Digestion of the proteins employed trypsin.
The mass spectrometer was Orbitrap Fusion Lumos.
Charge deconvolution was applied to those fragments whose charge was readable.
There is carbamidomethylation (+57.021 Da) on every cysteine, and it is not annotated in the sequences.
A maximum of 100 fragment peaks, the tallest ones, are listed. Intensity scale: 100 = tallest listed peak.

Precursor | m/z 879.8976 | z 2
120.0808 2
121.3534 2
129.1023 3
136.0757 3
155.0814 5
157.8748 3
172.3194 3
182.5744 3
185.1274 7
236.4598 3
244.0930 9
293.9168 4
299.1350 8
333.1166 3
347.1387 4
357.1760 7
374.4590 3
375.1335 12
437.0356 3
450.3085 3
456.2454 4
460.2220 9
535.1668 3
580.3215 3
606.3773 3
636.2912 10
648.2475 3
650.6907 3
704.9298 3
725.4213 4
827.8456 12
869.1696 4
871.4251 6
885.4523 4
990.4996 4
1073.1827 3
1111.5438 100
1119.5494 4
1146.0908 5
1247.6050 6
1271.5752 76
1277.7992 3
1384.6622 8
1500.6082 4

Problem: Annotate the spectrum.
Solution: 185.1274: y1, 357.1760: y3, 456.2454: y4, 725.4213: y7, 885.4523: y8, 1111.5438: y10, 1271.5752: y11, 636.2912: y11++, 1384.6622: y12, 244.0930: b3, 375.1335: b4, 648.2475: b6, 347.1387: a4

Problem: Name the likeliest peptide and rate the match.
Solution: AGDMICPECGLVVGDR(+10.01) (prob. 99%)

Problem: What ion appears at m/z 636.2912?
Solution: Identity of m/z 636.2912: y11++ - the last 11 residues (CPECGLVVGDR), charge 2+.